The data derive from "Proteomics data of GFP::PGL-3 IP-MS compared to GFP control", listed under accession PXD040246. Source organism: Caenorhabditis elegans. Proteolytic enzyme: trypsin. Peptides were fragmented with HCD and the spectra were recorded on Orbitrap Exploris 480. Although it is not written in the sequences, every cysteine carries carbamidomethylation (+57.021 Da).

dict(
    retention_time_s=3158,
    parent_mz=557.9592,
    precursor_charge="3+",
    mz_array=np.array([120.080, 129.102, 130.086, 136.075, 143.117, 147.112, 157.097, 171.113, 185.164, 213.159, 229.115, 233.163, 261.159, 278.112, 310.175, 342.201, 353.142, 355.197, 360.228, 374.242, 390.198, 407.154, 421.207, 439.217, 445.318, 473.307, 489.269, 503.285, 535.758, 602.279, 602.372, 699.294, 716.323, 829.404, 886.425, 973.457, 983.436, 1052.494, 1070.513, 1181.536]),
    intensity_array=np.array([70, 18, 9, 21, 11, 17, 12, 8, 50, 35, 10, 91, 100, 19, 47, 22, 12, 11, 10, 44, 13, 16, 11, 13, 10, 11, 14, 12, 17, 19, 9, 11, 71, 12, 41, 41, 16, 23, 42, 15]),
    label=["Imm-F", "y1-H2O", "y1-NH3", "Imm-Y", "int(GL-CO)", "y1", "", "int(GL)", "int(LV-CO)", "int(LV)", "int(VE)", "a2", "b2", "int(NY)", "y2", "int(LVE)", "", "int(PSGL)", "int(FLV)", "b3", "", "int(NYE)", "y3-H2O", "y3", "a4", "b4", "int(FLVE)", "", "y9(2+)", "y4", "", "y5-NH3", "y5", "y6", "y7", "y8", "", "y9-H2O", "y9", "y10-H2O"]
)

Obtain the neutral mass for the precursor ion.
Subtract 1.00728 from the m/z and multiply the result by 3: 1670.856 Da.

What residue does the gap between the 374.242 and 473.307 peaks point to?
The observed gap, 99.065, agrees with the residue mass of valine (V), 99.068.

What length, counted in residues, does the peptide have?
It has 14 residues.

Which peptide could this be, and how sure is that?
LFLVEPSGLNYEYK (confidence 99%)